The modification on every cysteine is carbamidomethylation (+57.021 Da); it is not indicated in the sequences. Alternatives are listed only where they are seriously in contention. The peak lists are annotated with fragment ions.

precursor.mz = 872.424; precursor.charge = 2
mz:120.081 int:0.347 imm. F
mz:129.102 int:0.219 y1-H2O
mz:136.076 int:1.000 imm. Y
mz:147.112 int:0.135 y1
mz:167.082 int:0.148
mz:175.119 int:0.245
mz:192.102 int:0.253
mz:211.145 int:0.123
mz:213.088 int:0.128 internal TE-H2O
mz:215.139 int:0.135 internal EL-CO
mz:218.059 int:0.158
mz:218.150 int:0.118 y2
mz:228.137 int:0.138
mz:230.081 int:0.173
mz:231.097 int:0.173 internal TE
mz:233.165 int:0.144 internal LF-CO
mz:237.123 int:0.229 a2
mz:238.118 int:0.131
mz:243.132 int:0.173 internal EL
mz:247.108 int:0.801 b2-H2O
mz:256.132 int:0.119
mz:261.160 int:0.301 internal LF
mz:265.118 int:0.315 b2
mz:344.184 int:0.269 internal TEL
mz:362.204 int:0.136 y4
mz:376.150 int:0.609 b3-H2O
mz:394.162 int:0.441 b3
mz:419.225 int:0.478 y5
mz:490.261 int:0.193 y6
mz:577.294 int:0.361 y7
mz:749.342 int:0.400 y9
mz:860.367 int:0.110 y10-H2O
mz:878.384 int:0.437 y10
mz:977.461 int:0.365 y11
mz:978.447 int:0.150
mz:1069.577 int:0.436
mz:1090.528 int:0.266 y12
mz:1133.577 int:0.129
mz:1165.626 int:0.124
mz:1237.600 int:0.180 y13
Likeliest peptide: YTELFLVEGDSAGGSAK
Assignment confidence: high
Modified residues: none
Elemental formula: C77H118N18O28
Bond coverage: 13 of 16
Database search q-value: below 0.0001
Source protein: DNA topoisomerase 4 subunit B (parE, B4F2J3)
Taxon: Proteus mirabilis
Measured neutral mass: 1742.833 Da
Residues the ladder does not order: Y1-T2, G9-D10, G14-S15

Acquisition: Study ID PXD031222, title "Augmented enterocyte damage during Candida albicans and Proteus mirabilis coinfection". The study's record names Candida albicans and Proteus mirabilis HI4320. Digestion protease: trypsin. The data come from Q Exactive HF.